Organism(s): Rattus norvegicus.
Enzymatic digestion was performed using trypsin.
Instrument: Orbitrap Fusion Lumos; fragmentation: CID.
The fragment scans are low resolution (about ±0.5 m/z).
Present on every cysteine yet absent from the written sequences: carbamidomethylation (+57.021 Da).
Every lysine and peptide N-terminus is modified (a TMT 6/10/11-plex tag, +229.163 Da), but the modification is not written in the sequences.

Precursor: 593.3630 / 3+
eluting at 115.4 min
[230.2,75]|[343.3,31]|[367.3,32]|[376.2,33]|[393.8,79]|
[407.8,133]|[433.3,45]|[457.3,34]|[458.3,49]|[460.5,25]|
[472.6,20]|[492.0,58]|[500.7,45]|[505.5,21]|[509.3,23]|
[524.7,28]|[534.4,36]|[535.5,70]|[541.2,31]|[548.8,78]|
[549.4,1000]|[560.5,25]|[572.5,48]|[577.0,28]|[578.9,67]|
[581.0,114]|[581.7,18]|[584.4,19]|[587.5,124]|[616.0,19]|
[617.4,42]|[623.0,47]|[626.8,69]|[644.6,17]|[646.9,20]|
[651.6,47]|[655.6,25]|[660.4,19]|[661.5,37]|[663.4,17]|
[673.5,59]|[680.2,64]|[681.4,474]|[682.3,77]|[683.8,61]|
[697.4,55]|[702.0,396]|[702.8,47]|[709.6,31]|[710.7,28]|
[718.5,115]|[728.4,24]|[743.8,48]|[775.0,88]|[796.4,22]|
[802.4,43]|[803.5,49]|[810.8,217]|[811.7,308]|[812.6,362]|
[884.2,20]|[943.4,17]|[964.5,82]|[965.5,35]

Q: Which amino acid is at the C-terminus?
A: K, that is, lysine.

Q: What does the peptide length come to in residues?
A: Peptide length = 10 residues.

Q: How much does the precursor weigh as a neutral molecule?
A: Taking the proton mass 1.00728 off the m/z and then multiplying by 3 gives 1777.067 Da.

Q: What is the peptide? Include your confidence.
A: LNKPADFTGK
How sure: confident

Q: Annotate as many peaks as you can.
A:
376.2 → y1
433.3 → y2
534.4 → y3
681.4 → y4
796.4 → y5
964.5 → y7
661.5 → y8²⁺
718.5 → y9²⁺
343.3 → b1
457.3 → b2
407.8 → b3²⁺
492.0 → b5²⁺
549.4 → b6²⁺
623.0 → b7²⁺
673.5 → b8²⁺
702.0 → b9²⁺
587.5 → precursor-H2O³⁺
682.3 → y4 isotope
965.5 → y7 isotope

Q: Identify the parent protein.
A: Dimethylglycine dehydrogenase, mitochondrial (Dmgdh, Q63342), residues 741 to 750.